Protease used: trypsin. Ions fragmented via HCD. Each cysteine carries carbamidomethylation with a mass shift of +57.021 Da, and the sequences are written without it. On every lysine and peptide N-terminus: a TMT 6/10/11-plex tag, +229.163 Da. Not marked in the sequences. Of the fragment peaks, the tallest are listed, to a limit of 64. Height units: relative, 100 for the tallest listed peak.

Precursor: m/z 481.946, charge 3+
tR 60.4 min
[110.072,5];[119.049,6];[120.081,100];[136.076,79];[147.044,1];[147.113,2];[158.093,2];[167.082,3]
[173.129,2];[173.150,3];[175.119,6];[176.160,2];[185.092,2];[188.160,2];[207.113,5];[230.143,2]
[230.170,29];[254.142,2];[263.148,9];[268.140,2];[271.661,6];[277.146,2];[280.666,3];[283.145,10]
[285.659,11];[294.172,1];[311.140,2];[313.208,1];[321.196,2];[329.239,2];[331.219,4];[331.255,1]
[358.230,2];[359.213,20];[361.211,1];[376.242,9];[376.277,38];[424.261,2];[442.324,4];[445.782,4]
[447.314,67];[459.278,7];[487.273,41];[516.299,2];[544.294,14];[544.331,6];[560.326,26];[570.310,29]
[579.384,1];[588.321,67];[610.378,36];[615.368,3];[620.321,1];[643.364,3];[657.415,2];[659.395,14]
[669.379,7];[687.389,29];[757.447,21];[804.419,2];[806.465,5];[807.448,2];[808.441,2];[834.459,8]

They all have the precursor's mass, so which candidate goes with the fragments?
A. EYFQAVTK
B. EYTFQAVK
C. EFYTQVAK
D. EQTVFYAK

Selected: D, EQTVFYAK.

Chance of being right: 99%
Peaks accounted for:
376.277 y1
447.314 y2
610.378 y3
757.447 y4
359.213 b1
487.273 b2
588.321 b3
687.389 b4
834.459 b5
570.310 b3-H2O
669.379 b4-H2O
331.219 a1
459.278 a2
560.326 a3
659.395 a4
806.465 a5
283.145 internal FY-CO
311.140 internal FY
120.081 imm(F)
136.076 imm(Y)
230.170 cleaved tag